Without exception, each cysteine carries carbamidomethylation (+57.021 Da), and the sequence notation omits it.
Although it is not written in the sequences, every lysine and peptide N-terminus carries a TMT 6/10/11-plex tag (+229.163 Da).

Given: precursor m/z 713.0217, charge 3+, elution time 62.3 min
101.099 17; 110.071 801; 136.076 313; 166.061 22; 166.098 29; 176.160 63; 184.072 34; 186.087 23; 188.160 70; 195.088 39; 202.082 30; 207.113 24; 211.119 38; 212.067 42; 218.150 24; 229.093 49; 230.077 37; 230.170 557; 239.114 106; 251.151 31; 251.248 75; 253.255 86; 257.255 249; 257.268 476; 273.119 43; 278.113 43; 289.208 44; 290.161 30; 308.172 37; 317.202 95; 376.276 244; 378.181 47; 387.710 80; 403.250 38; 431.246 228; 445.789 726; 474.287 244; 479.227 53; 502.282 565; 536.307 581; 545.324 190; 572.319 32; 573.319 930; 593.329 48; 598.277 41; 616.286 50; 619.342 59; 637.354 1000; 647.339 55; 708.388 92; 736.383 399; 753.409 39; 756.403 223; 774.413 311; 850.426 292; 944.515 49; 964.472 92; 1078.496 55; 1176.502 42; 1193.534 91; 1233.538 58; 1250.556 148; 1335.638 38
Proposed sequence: SNAAYNNNDGLHTCK - secure
Modified residues: only the fixed ones; Formula: C83[13C]8H143N25[15N]2O30S; Calculated monoisotopic mass: 2136.0424 Da; Share of listed intensity explained: 77%; Observed mass: 2136.043 Da; Specificity: one end was not made by the enzyme
Annotated peaks: 110.071 (H immonium) | 136.076 (Y immonium) | 186.087 (internal NA) | 202.082 (internal ND-CO) | 211.119 (internal HT-CO) | 229.093 (internal NN) | 230.077 (internal ND) | 230.170 (intact tag) | 239.114 (internal HT) | 251.151 (internal LH) | 278.113 (internal YN) | 289.208 (a1) | 308.172 (internal GLH) | 317.202 (b1) | 376.276 (y1) | 387.710 (y4²⁺) | 403.250 (a2) | 431.246 (b2) | 474.287 (a3) | 502.282 (b3) | 536.307 (y2) | 545.324 (a4) | 573.319 (b4) | 619.342 (y3-H2O) | 637.354 (y3) | 708.388 (a5) | 736.383 (b5) | 756.403 (y4-H2O) | 774.413 (y4) | 850.426 (b6) | 944.515 (y6) | 964.472 (b7) | 1176.502 (b9-NH3) | 1193.534 (b9) | 1233.538 (b10-NH3) | 1250.556 (b10)

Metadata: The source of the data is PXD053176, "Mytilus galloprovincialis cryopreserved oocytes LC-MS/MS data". Sample species: Mytilus galloprovincialis. Sample details: material: oocytes; multiplexed conditions: seawater control, DMSO 1.5 M, ethylene glycol 1.5 M, each cryoprotectant with flash freezing or monitored slow freezing; fraction: 3. The peptides come from proteins digested with trypsin. MS used: LTQ Orbitrap Elite.